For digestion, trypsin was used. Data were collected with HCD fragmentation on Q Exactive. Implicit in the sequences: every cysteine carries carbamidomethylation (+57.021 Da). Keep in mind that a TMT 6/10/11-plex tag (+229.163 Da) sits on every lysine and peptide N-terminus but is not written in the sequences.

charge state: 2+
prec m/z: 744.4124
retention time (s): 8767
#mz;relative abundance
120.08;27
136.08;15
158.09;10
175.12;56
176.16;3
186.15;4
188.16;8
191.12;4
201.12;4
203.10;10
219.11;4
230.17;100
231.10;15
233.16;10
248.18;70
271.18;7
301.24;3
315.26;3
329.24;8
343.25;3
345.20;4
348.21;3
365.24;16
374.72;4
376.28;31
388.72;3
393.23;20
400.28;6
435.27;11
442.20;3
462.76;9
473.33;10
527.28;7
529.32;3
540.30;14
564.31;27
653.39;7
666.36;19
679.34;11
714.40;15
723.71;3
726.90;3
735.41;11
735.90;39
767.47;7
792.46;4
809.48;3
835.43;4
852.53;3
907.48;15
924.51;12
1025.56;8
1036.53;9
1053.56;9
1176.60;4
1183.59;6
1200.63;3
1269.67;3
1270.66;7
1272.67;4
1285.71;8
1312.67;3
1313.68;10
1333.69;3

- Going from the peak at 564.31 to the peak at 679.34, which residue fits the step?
  A difference of 115.03 is observed; it matches aspartate (D), residue mass 115.03.

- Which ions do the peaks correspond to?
  120.08: Imm-F, 136.08: Imm-Y, 158.09: y1-NH3, 175.12: y1, 230.17: intact tag, 271.18: y2-NH3, 365.24: a1, 393.23: b1, 435.27: y3, 462.76: b5++, 527.28: b6++, 540.30: b2, 564.31: y4, 653.39: b3, 679.34: y5, 735.41: prec-H2O++, 735.90: prec-NH3++, 792.46: b4-NH3, 809.48: b4, 835.43: y6, 907.48: b5-NH3, 924.51: b5, 1025.56: a6, 1036.53: b6-NH3, 1053.56: b6, 1183.59: b7-NH3, 1200.63: b7

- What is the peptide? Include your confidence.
    YFIRDEFLR (0.99)

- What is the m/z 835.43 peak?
  Identity of m/z 835.43: y6 - the last 6 residues (RDEFLR), charge 1+.

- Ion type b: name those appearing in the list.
  b1, b2, b3, b4, b5, b6 and b7.